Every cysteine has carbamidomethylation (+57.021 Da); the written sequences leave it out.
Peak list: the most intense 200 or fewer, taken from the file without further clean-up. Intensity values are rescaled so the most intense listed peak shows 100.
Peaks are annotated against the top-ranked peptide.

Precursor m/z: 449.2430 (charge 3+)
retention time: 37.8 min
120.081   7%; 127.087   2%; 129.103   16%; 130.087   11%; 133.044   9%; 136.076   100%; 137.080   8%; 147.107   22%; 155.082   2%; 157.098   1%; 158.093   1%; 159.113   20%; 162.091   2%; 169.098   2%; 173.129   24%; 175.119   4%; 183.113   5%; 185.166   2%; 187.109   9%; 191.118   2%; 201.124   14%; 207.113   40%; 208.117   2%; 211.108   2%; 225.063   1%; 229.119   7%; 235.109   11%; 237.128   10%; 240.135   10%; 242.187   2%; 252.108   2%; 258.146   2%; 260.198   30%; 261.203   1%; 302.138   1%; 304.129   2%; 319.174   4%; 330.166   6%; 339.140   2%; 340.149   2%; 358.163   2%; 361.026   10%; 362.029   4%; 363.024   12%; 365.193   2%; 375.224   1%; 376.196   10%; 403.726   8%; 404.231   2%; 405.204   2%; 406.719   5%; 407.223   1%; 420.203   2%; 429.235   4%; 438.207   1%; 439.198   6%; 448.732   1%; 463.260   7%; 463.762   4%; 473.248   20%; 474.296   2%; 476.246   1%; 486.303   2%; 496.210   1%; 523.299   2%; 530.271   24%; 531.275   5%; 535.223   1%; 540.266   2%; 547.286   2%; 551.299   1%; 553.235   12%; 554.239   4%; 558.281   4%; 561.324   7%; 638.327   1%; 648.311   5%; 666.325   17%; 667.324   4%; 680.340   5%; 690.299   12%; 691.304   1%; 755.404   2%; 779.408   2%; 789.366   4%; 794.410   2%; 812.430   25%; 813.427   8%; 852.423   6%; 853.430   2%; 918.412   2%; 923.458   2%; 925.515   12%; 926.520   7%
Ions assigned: 260.198 y2, 375.224 y3, 474.296 y4, 561.324 y5, 755.404 y7, 812.430 y8, 406.719 y8++, 925.515 y9, 463.260 y9++, 235.109 b2, 129.103 y1-H2O, 130.087 y1-NH3, 242.187 y2-H2O, 794.410 y8-H2O, 304.129 b3-H2O, 207.113 a2, 159.113 int SV-CO, 169.098 int SV-H2O, 187.109 int SV, 229.119 int DI, 240.135 int ASV-H2O, 252.108 int GGH, 258.146 int ASV, 302.138 int SVD, 339.140 int GGHS, 365.193 int IGGH, 439.198 int HSVD, 136.076 imm. Y, 137.080 imm. Y isotope, 208.117 a2 isotope, 261.203 y2 isotope, 407.223 y8++ isotope, 463.762 y9++ isotope, 813.427 y8 isotope, 926.520 y9 isotope
Proposed peptide: YASVIGGHSVDIK, 0.99
Calculated monoisotopic mass: 1344.7038 Da | Precursor mass error: +2.5 ppm | Intensity explained: 53% | Taxon: Brucella abortus | Order taken from the database: Y1-A2, S3-V4, G7-H8, I12-K13
Probable second peptide in the scan: SLEVEVCGPGSGR, charge 3, m/z 449.55; its peaks: 175.119 y1, 201.124 b2, 319.174 y3, 330.166 b3, 376.196 y4, 429.235 b4, 473.248 y5, 530.271 y6, 558.281 b5, 690.299 y7, 789.366 y8, 918.412 y9

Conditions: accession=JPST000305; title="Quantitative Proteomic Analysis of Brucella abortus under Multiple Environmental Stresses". Material from Brucella abortus was analysed. Recorded for this sample: strain: 104-M; material: cells. Peptides were generated by digestion with trypsin. Mass spectrometer: Q Exactive.